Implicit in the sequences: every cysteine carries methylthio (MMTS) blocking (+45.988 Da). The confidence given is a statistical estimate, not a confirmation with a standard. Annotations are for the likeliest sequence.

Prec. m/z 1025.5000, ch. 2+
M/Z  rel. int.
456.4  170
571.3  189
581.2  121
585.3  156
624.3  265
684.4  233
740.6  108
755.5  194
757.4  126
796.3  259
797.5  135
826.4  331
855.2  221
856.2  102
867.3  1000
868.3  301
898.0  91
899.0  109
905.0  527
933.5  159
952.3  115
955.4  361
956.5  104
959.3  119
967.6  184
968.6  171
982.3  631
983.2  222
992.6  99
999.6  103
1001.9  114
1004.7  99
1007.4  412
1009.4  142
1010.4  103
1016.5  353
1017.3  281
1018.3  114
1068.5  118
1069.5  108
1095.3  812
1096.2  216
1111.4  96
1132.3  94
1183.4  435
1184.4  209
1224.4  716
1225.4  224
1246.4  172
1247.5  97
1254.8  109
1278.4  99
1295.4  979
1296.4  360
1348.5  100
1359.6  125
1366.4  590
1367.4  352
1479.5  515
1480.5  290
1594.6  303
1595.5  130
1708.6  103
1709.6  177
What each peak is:
- y_7, 867.3
- y_11, 1295.4
- y_9, 1095.3
- y_10, 1224.4
- y_8, 982.3
- y_12, 1366.4
- y_16^2, 905.0
- y_13, 1479.5
- b_11, 1183.4
- b_9, 955.4
- y_11 M+1, 1296.4
- precursor-H2O^2, 1016.5
- y_12 M+1, 1367.4
- b_8, 826.4
- y_14, 1594.6
- y_7 M+1, 868.3
- y_13 M+1, 1480.5
- y_6, 796.3
- b_6, 684.4
- y_10 M+1, 1225.4
- y_8 M+1, 983.2
- y_9 M+1, 1096.2
- b_11 M+1, 1184.4
- b_7, 755.5
- b_5, 571.3
- y_15, 1709.6
- b_4, 456.4
- y_14 M+1, 1595.5
- y_4, 581.2
- b_10, 1068.5
- b_9 M+1, 956.5
- b_16-H2O, 1708.6
- y_12-H2O, 1348.5
- y_11-NH3, 1278.4
Proposed peptide: LKVDDLAAELDASQKECR (high)
PTMs: only the fixed ones
Molecular formula: C84H144N24O31S2
Theoretical neutral mass: 2048.9871 Da
Mass error: -0.8 ppm
Share of listed intensity explained: 73%
Backbone bonds with an ion: 12 of 17
Protein's organism: Bemisia tabaci
Measured neutral mass: 2048.985 Da
Order taken from the database: L1-K2, S13-Q14, K15-R18

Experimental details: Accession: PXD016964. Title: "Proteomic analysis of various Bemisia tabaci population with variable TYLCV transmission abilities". This one is from Bemisia tabaci. Digest: trypsin. Source instrument: LTQ Orbitrap Velos. Fragment tolerance: 0.5 m/z.